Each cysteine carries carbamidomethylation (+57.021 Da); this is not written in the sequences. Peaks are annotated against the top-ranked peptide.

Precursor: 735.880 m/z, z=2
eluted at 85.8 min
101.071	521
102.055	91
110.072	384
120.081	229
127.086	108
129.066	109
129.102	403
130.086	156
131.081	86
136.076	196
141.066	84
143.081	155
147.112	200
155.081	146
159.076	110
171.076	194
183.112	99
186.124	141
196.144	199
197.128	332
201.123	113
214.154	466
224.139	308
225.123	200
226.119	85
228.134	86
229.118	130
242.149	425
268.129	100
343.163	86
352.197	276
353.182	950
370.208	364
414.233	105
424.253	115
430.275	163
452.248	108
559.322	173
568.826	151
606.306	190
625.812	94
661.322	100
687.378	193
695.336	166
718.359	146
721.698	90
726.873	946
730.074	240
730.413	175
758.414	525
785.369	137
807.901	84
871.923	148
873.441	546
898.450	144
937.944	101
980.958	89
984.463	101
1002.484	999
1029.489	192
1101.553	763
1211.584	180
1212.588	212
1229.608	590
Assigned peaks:
m/z 1002.48: y9+
m/z 353.18: b3-NH3+
m/z 726.87: p-H2O++
m/z 1101.55: y10+
m/z 1229.61: y11+
m/z 873.44: y8+
m/z 758.41: y7+
m/z 101.07: a1+
m/z 214.15: a2+
m/z 242.15: b2+
m/z 370.21: b3+
m/z 224.14: b2-H2O+
m/z 352.20: b3-H2O+
m/z 1212.59: y11-NH3+
m/z 225.12: b2-NH3+
m/z 687.38: y6+
m/z 606.31: y11-H2O++
m/z 559.32: y5+
m/z 695.34: b6-H2O+
m/z 430.28: y4+
m/z 143.08: internal AA
m/z 229.12: internal VE
m/z 201.12: internal VE-CO
m/z 452.25: b4-NH3+
m/z 661.32: b12-H2O++
m/z 625.81: b11-H2O++
m/z 102.06: imm E
m/z 228.13: internal QV
Peptide: QLQVEDAQERAAL - secure
Calculated monoisotopic mass: 1469.7474 Da; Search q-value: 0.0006; Protein's organism: Homo sapiens; Observed mass: 1469.745 Da; Specificity: one end was not made by the enzyme; Stretches of unproven order: Q1-L2, R10-L13

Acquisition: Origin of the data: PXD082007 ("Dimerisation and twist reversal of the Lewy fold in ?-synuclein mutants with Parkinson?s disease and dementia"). Taxonomy: Homo sapiens. Recorded for this sample: material: brain; extract: sarkosyl-insoluble fraction; method: label-free LC-MS/MS, Q Exactive Plus. Digestion of the proteins employed trypsin. Fragmentation method: HCD.